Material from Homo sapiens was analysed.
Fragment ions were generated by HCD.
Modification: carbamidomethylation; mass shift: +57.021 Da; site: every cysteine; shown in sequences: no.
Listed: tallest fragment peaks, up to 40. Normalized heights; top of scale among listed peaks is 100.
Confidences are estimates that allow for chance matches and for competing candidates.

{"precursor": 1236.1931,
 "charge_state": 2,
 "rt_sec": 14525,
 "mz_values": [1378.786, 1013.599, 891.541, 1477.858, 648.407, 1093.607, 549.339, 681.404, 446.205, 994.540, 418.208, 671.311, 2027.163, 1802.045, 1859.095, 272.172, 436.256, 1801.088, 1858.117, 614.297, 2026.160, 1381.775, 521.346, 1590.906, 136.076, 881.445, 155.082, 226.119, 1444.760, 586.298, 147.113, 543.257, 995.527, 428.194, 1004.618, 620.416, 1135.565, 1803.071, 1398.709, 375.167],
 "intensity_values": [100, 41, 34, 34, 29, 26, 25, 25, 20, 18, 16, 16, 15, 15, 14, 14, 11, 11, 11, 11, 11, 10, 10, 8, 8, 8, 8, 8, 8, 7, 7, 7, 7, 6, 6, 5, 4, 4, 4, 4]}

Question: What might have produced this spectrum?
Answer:
1) GPYGAPAGPLIVPYNLPLPGGVVPR, 99%

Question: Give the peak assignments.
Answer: 272.172 y2, 681.404 y7, 891.541 y9, 1004.618 y10, 1378.786 y13, 1477.858 y14, 1801.088 y17, 1858.117 y18, 2026.160 y20, 1013.599 y20 2+, 155.082 b2, 375.167 b4, 446.205 b5, 543.257 b6, 614.297 b7, 671.311 b8, 881.445 b10, 994.540 b11, 1093.607 b12, 428.194 b5-H2O, 418.208 a5, 586.298 a7, 226.119 internal GAP, 436.256 internal PAGPL, 549.339 internal PAGPLI, 136.076 Y immonium, 2027.163 y20 13C

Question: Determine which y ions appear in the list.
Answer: y2, y7, y9, y10, y13, y14, y17, y18 and y20.

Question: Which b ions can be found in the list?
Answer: b2, b4, b5, b6, b7, b8, b10, b11 and b12.